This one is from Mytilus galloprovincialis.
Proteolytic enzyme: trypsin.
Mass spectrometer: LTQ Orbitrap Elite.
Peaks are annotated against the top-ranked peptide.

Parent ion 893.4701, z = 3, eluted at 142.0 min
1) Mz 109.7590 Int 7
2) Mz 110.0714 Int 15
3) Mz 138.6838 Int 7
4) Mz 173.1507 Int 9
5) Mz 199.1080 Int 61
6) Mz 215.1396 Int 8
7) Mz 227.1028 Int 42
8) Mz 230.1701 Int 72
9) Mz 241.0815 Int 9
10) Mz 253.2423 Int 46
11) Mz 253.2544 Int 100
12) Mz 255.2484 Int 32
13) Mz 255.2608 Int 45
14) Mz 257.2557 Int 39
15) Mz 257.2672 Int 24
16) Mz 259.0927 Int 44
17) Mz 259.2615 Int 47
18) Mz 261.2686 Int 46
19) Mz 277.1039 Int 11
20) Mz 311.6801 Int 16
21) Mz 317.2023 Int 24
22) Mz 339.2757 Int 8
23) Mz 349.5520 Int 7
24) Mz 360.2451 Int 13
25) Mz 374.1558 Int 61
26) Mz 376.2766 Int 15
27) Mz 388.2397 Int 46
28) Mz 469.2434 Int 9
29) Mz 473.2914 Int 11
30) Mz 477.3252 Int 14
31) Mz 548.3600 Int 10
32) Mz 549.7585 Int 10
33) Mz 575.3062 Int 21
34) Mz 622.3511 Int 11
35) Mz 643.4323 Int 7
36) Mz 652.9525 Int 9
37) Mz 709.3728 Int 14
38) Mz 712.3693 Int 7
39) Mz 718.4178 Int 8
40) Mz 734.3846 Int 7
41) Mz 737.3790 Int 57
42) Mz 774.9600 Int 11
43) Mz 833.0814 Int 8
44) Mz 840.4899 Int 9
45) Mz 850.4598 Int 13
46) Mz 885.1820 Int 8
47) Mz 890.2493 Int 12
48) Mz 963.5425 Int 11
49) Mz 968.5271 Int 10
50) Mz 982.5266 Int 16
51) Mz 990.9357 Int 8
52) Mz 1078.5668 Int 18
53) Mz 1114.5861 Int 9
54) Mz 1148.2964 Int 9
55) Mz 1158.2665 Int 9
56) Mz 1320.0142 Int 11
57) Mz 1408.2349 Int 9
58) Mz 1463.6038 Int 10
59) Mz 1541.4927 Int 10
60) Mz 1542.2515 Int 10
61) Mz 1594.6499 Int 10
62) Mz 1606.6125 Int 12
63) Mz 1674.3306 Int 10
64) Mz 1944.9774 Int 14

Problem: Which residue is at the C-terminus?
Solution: E = glutamate.

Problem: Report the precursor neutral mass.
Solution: 2677.388 Da; that is (m/z − 1.00728) times 3.

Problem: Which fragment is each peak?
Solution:
  277.1039 y2
  374.1558 y3
  317.2023 b1
  388.2397 b2
  622.3511 b4
  311.6801 b4++
  737.3790 b5
  850.4598 b6
  963.5425 b7
  1078.5668 b8
  718.4178 b9++
  774.9600 b10++
  982.5266 b14++
  259.0927 y2-H2O
  360.2451 a2
  110.0714 imm H
  230.1701 tag ion

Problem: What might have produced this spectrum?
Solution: (+229.16)-SAPHDLIDK(+229.16)INDGELEVPEE
P(correct): 99%
Not ruled out: nothing close

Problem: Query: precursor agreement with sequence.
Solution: That is an error of +1.2 ppm, since the calculated m/z is 893.4690.

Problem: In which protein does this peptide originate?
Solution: Large ribosomal subunit protein uL11 (MGAL_10B088256, A0A8B6CEW5), residues 146 to 165.

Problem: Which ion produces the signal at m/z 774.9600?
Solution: The identity of the m/z 774.9600 peak is b10++: the first 10 residues (SAPHDLIDKI), charge 2+.

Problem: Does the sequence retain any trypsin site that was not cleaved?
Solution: 1, located after K9.